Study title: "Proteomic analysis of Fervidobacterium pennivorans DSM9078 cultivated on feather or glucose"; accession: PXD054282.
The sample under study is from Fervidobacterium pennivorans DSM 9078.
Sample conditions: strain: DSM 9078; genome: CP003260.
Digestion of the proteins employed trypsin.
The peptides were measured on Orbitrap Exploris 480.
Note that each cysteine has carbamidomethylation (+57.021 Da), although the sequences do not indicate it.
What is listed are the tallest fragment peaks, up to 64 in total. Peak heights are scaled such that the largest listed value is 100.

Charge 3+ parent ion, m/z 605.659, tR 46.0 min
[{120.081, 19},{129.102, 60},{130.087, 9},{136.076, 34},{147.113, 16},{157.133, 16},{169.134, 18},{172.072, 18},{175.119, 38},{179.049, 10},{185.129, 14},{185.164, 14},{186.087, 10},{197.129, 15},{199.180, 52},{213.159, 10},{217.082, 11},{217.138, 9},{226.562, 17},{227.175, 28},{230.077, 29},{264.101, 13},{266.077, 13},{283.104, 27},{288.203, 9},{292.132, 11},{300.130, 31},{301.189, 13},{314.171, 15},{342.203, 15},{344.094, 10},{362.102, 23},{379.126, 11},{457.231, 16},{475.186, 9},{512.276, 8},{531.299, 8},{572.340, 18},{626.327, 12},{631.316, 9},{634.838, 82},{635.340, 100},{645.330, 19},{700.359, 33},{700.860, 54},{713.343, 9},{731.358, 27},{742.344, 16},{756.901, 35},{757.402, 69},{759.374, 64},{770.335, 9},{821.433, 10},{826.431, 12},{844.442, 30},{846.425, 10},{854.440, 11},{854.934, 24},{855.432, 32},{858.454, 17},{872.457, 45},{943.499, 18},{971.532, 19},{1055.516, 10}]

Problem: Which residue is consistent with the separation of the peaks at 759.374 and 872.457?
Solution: Between the peaks lies a gap of 113.083, matching leucine or isoleucine (L/I), for which the residue mass is 113.084.

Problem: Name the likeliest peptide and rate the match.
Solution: SEEKGTVLVLNNNEIR [99%]

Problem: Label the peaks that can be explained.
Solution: 175.119 [y1], 217.082 [b2], 288.203 [y2], 645.330 [y5], 713.343 [b7-H2O], 731.358 [b7], 742.344 [y6-NH3], 759.374 [y6], 826.431 [b8-H2O], 844.442 [b8], 854.440 [y7-H2O], 855.432 [y7-NH3], 872.457 [y7], 971.532 [y8]